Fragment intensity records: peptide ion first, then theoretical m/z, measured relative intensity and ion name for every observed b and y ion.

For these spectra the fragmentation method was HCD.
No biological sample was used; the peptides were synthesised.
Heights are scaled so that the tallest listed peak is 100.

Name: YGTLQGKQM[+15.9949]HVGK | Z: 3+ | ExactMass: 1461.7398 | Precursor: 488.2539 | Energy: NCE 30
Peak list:
147.113  7 [y1]
204.134  23 [y2]
221.092  27 [b2]
294.152  1 [y5^2]
303.203  12 [y3]
322.140  11 [b3]
358.181  1 [y6^2]
422.229  2 [y7^2]
440.262  7 [y4]
450.740  21 [y8^2]
514.769  20 [y9^2]
563.282  1 [b5]
571.311  29 [y10^2]
587.297  6 [y5]
621.835  39 [y11^2]
630.314  2 [b11^2]
650.346  100 [y12^2]
715.356  7 [y6]
748.399  1 [b7]
843.451  3 [y7]
900.472  13 [y8]
1028.531  3 [y9]

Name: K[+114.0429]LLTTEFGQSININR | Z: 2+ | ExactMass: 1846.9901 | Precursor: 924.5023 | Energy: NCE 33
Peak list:
175.119  23 [y1]
289.162  19 [y2]
356.229  42 [b2]
402.246  8 [y3]
469.313  69 [b3]
516.289  30 [y4]
570.361  11 [b4]
716.405  30 [y6]
800.451  9 [b6]
844.464  7 [y7]
901.485  67 [y8]
1048.553  71 [y9]
1177.596  52 [y10]
1219.632  6 [b10]
1278.644  76 [y11]
1379.691  100 [y12]
1492.775  91 [y13]
1605.859  11 [y14]

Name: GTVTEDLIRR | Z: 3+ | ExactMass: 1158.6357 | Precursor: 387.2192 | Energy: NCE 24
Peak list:
159.076  9 [b2]
175.119  5 [y1]
279.198  11 [y4^2]
336.711  5 [y5^2]
401.233  13 [y6^2]
451.756  100 [y7^2]
501.291  94 [y8^2]

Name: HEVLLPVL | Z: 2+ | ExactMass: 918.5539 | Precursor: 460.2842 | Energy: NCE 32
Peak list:
132.102  15 [y1]
231.170  2 [y2]
267.109  14 [b2]
328.223  6 [y3]
366.177  15 [b3]
479.261  44 [b4]
592.345  100 [b5]
689.398  2 [b6]
788.466  3 [b7]

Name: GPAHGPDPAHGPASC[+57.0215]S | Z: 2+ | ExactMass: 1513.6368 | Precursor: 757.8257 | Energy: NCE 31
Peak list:
155.081  7 [b2]
226.119  6 [b3]
266.081  14 [y2]
353.113  6 [y3]
363.178  57 [b4]
420.199  35 [b5]
469.217  7 [b10^2]
497.728  11 [b11^2]
521.202  23 [y5]
546.255  6 [b12^2]
578.224  41 [y6]
581.773  22 [b13^2]
625.289  15 [b14^2]
632.279  81 [b7]
645.270  38 [y13^2]
680.789  4 [y14^2]
705.304  14 [b15^2]
715.283  34 [y7]
729.331  6 [b8]
786.320  3 [y8]
800.369  23 [b9]
883.373  100 [y9]
937.427  53 [b10]
994.449  28 [b11]
1095.452  34 [y11]
1152.474  79 [y12]
1162.539  4 [b13]
1289.533  8 [y13]
1360.570  5 [y14]

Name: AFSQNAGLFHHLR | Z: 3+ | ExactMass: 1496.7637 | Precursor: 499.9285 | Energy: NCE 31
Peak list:
175.119  25 [y1]
213.135  9 [y3^2]
219.113  39 [b2]
281.664  13 [y4^2]
288.203  20 [y2]
306.145  6 [b3]
355.198  8 [y5^2]
425.262  45 [y3]
440.251  26 [y7^2]
475.770  26 [y8^2]
532.791  56 [y9^2]
562.321  53 [y4]
596.820  17 [y10^2]
640.336  100 [y11^2]
709.389  50 [y5]
713.871  8 [y12^2]
822.473  11 [y6]
879.495  66 [y7]
950.532  29 [y8]
1064.575  48 [y9]

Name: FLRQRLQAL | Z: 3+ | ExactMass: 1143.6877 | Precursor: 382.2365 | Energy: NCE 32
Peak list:
132.102  59 [y1]
203.139  8 [y2]
261.160  4 [b2]
351.214  46 [b5^2]
407.756  20 [b6^2]
417.261  6 [b3]
442.775  8 [y7^2]
471.785  100 [b7^2]
499.317  11 [y8^2]
507.304  5 [b8^2]
942.563  4 [b7]